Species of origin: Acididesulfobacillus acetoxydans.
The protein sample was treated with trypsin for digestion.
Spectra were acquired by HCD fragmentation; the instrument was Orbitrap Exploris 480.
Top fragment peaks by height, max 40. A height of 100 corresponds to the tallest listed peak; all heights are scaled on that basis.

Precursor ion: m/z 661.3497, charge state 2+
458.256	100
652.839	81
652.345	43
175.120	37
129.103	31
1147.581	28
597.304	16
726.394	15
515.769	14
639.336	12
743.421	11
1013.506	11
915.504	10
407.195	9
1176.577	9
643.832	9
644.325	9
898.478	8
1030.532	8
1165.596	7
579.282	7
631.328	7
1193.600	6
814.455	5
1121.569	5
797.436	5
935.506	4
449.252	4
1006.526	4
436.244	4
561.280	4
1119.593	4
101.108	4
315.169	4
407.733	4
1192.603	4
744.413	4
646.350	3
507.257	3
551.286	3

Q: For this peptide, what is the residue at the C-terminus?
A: That is arginine (R).

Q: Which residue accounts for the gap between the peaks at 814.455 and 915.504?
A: Taking the difference yields 101.049, in agreement with threonine (T), residue mass 101.048.

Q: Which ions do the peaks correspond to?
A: {"a1": 101.108, "y1": 175.120, "y5-NH3++": 315.169, "b3": 407.195, "y7++": 407.733, "y8-H2O++": 449.252, "y8++": 458.256, "y9-NH3++": 507.257, "y9++": 515.769, "a5": 551.286, "b5": 579.282, "y10++": 597.304, "p-H2O++": 652.345, "p-NH3++": 652.839, "y6-NH3": 726.394, "y6": 743.421, "y7-NH3": 797.436, "y7": 814.455, "y8-NH3": 898.478, "y8": 915.504, "y9-NH3": 1013.506, "y9": 1030.532, "a10": 1119.593, "b10": 1147.581, "y10-NH3": 1176.577, "y10": 1193.600}

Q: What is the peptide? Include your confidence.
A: {"KYDTAPSRVER": "firm"}